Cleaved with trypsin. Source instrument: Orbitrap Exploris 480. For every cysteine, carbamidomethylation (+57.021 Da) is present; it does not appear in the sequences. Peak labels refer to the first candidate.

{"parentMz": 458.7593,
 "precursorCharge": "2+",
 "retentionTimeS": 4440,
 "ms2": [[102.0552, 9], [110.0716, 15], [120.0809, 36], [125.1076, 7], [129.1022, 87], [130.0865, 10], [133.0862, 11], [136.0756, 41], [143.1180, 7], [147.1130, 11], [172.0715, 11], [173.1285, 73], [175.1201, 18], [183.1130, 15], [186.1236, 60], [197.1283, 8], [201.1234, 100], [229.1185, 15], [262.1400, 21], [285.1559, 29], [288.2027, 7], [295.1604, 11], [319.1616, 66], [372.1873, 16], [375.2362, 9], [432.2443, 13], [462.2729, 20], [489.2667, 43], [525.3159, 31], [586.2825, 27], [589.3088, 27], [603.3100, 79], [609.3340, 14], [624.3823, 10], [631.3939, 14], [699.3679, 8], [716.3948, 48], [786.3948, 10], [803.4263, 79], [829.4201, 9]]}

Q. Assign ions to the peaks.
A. y2 +KD at 262.14, y3 +G at 319.16, y4 +I at 432.24, y5 +G at 489.27, y6 +N at 603.31, y7 +I at 716.39, y8 +S at 803.43, b2 +LS at 201.12, y6-NH3 at 586.28, y7-NH3 at 699.37, y8-NH3 at 786.39, b2-H2O at 183.11, a2 at 173.13, internal NG at 172.07, internal GK at 186.12, internal ING at 285.16, internal SING at 372.19

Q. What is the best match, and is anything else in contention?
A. LSINGIGKD
Match confidence: 0.99

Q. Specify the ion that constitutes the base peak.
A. The ion b2 accounts for m/z 201.1234: the first 2 residues (LS), charge 1+.

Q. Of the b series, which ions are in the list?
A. b2.